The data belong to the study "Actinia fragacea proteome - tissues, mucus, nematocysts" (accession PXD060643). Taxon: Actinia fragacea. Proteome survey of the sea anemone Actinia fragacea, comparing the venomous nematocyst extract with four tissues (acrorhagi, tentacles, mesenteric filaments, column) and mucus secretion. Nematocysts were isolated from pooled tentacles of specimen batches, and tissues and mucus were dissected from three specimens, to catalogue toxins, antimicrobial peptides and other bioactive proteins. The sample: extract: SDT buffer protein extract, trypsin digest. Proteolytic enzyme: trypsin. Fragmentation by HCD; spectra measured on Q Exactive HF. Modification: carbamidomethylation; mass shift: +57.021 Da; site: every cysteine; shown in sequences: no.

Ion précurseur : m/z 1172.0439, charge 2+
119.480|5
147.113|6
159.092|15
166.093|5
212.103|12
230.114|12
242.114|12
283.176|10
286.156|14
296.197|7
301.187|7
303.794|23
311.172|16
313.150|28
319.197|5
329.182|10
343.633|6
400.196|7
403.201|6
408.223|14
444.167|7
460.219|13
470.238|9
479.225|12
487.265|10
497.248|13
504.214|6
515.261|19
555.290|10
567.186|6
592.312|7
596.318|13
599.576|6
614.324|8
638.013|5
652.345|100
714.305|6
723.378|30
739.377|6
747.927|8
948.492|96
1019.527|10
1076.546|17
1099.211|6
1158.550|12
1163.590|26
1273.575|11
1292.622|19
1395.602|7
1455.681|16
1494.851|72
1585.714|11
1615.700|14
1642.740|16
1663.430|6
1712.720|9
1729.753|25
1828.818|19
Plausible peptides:
#1 AGTVWVNCYESGAPQAPFGGFK | high
Mods: only the fixed ones | Formula: C107H151N27O31S | Precursor error: -2.5 ppm | Intensity explained: 67% | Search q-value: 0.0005 | Stretches of unproven order: A1-T3, P14-Q15, G19-F21
Fragment matches: 147.113 [y1] | 159.092 [immonium W] | 212.103 [b3-H2O] | 230.114 [b3] | 286.156 [int(VW)] | 301.187 [a4] | 311.172 [b4-H2O] | 313.150 [int(SGAP)] | 329.182 [b4] | 400.196 [int(WVN)] | 408.223 [y4] | 487.265 [a5] | 497.248 [b5-H2O] | 515.261 [b5] | 555.290 [y5] | 567.186 [int(NCYE)] | 596.318 [b6-H2O] | 614.324 [b6] | 652.345 [y6] | 723.378 [y7] | 948.492 [y9] | 1019.527 [y10] | 1076.546 [y11] | 1163.590 [y12] | 1292.622 [y13] | 1395.602 [b13] | 1455.681 [y14] | 1615.700 [y15] | 1712.720 [y16-NH3] | 1729.753 [y16] | 1828.818 [y17]